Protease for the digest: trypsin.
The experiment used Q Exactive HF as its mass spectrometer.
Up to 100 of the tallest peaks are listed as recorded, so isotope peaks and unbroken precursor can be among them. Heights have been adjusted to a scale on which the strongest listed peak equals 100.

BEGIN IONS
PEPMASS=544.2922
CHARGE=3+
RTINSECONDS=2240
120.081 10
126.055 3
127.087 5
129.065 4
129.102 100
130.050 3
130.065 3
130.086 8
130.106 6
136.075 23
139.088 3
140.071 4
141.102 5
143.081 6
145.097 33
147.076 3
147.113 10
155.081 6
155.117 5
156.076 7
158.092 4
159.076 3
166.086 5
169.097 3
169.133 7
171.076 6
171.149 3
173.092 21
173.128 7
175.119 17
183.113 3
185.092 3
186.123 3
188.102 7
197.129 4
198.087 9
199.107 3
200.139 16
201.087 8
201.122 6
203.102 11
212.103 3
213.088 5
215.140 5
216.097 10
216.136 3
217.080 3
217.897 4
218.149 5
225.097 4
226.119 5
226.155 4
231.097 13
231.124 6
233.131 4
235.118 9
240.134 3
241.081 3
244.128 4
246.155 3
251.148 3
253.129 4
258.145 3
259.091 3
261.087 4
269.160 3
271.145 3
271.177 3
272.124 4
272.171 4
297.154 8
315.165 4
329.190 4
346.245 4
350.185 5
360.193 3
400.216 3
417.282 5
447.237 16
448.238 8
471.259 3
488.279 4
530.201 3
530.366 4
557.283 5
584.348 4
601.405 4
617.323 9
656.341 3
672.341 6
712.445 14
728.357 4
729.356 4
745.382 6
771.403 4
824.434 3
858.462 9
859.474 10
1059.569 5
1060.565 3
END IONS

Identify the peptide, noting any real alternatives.
1. TAAEAKAEEEAIAKAK - 98%

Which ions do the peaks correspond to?
y1 +K at 147.113, y2 +A at 218.149, y3 +K at 346.245, y4 +A at 417.282, y5 +I at 530.366, y6 +A at 601.405, y8 +EE at 859.474, y10 +AE at 1059.569, b2 +TA at 173.092, b3 +A at 244.128, y1-H2O at 129.102, y1-NH3 at 130.086, y2-H2O at 200.139, y2-NH3 at 201.122, y7-H2O at 712.445, b2-H2O at 155.081, b3-H2O at 226.119, a2 at 145.097, a3 at 216.136, internal AKA at 271.177, internal AAE at 272.124, internal AEAK at 400.216, y10 iso1 at 1060.565